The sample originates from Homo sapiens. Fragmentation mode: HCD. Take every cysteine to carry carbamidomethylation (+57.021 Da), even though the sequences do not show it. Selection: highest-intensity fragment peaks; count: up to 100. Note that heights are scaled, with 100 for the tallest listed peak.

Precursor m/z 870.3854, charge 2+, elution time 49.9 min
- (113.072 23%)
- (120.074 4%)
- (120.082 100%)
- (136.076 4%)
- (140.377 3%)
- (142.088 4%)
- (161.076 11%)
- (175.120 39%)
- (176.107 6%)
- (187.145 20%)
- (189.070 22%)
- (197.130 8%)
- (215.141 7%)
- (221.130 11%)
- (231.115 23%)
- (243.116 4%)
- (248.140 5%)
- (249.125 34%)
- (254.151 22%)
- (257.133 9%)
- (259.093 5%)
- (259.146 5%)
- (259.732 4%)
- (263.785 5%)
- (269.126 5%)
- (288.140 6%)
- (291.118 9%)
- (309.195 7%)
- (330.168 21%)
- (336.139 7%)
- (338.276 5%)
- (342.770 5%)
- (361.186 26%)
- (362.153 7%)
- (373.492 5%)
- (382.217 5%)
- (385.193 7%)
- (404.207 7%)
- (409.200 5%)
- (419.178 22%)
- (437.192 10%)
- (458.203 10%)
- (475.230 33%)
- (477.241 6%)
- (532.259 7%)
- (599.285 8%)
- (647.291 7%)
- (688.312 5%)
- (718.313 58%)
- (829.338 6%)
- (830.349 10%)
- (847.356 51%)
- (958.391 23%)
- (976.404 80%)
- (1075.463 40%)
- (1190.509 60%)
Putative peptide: GMFTLDVEENENGER - 99%
PTMs: none | Formula: C71H110N20O29S | Mass error: +5.4 ppm | Organism: Homo sapiens | Neutral mass: 1738.756 Da
Assignments: 120.082: Imm-F; 161.076: a2; 175.120: y1; 187.145: TL-28 internal; 189.070: b2; 197.130: TL-18 internal; 215.141: TL internal; 221.130: FT-28 internal; 231.115: FT-18 internal; 249.125: FT internal; 259.093: EE internal; 330.168: TLD internal; 336.139: b3; 361.186: y3; 419.178: b4-18; 437.192: b4; 458.203: y4-17; 475.230: y4; 477.241: FTLD internal; 532.259: b5-18; 647.291: b6-18; 718.313: y6; 829.338: y7-18; 847.356: y7; 958.391: y8-18; 976.404: y8; 1075.463: y9; 1190.509: y10